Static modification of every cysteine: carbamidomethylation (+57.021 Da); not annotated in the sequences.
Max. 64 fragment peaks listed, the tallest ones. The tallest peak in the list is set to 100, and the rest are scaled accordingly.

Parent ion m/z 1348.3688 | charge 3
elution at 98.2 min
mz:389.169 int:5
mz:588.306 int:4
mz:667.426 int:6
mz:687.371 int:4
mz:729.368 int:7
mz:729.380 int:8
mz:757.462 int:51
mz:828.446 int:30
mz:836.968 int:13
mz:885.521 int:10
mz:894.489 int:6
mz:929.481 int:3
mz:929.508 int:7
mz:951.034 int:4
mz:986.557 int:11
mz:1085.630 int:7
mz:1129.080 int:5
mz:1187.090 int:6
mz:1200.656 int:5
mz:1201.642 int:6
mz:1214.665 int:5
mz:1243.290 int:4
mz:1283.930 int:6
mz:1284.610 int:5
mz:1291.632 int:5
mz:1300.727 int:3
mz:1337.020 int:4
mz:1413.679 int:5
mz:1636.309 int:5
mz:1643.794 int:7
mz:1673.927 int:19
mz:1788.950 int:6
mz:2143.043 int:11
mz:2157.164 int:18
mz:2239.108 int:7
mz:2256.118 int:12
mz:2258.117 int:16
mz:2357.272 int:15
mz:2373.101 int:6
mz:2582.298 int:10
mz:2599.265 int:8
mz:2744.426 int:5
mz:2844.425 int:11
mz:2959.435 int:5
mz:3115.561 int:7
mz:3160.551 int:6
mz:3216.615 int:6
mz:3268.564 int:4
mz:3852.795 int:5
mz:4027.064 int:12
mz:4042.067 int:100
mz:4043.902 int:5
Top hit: SAVTEGALVTNGQANAMATVQQLDPIYVDVTQPSTALLR
Conf.: fairly high
Modified residues: none | Formula: C174H288N48O60S | Explained intensity: 44% | Precursor neutral mass: 4042.085 Da | Residues the ladder does not order: S1-L8, N11-A14, A16-M17, T19-V20, P25-V28, P33-R39
Labelled peaks:
588.306	PIYVD internal
687.371	PIYVDV internal
729.380	b8+
757.462	y7+
828.446	b9+
836.968	y15++
885.521	y8+
894.489	y16++
929.481	b10+
951.034	y17++
986.557	y9+
1085.630	y10+
1200.656	y11+
1214.665	y22++
1413.679	b15+
2143.043	b22+
2157.164	y19+
2239.108	b23-NH3+
2256.118	b23+
2357.272	y21+
2744.426	y25+
3268.564	b32-H2O+

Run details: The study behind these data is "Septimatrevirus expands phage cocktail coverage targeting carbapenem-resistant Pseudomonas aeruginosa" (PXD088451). Protease: trypsin. Tandem mass spectra were obtained on timsTOF HT.